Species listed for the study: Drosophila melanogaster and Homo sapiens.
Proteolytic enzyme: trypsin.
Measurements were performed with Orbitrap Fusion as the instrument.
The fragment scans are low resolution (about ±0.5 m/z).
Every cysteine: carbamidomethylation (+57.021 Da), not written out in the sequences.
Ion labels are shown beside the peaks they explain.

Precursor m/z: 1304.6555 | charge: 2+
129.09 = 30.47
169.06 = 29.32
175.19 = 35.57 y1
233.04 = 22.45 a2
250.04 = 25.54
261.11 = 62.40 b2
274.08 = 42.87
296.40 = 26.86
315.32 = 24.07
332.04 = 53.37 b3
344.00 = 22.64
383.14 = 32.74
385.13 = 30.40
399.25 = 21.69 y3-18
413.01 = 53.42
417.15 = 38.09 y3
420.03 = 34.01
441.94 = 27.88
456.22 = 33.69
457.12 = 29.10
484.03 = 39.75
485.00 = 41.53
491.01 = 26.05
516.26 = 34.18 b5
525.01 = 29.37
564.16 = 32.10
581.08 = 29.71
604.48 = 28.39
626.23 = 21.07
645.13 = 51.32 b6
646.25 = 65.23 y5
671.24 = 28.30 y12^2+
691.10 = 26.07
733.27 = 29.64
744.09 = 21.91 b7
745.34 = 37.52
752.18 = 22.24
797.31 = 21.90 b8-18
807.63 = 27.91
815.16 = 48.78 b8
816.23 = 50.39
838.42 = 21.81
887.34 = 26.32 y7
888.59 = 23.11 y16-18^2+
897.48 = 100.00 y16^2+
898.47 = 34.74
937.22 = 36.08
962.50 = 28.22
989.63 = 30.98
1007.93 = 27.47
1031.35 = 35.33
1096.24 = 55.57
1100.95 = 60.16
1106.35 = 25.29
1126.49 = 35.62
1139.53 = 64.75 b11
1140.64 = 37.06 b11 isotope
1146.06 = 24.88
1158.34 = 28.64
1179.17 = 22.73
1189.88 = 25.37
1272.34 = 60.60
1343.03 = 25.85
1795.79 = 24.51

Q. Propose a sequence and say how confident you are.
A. M[+15.9949]LAPSEVAPINEPPSATQITQNQR
Confidence in the match: 99%
Also possible: nothing close

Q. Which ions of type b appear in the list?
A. b2, b3, b5, b6, b7, b8 and b11.

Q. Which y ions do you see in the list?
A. y1, y3, y5, y7, y12 and y16.